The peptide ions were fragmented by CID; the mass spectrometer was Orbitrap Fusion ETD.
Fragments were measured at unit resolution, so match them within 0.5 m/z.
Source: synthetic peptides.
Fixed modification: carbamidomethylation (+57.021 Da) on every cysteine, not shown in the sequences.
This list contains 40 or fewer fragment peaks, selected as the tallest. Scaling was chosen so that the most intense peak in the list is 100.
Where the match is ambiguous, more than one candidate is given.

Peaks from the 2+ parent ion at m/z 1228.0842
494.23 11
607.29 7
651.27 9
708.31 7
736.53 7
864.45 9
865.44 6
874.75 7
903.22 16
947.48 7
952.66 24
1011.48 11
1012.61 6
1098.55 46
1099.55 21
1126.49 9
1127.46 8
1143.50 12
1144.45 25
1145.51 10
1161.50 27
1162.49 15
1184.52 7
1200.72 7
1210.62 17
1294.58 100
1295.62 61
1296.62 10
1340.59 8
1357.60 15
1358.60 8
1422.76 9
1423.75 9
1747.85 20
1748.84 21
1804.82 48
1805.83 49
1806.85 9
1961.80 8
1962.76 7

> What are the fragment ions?
mz,ion
494.23,y4
607.29,y5
736.53,y6
864.45,y7
1011.48,y8
1098.55,y9
1294.58,y11
1422.76,y12
1747.85,y15
874.75,y15++
1804.82,y16
903.22,y16++
952.66,y17++
651.27,b6
708.31,b7
1161.50,b11
1357.60,b13
1961.80,b18
1143.50,b11-H2O
1144.45,b11-NH3
1340.59,b13-NH3
1012.61,y8 isotope
1099.55,y9 isotope
1145.51,b11-NH3 isotope
1162.49,b11 isotope
1295.62,y11 isotope
1358.60,b13 isotope
1423.75,y12 isotope
1748.84,y15 isotope
1805.83,y16 isotope
1962.76,b18 isotope

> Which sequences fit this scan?
MGFTDVGPNNQPVSFQEIFEAK 99%

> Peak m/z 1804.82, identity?
m/z 1804.82 = y16; the last 16 residues (GPNNQPVSFQEIFEAK), charge 1+.

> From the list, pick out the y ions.
y4, y5, y6, y7, y8, y9, y11, y12, y15, y16 and y17.

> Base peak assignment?
The ion at m/z 1294.58 is y11, corresponding to the last 11 residues (PVSFQEIFEAK), charge 1+.

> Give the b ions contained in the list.
b6, b7, b11, b13 and b18.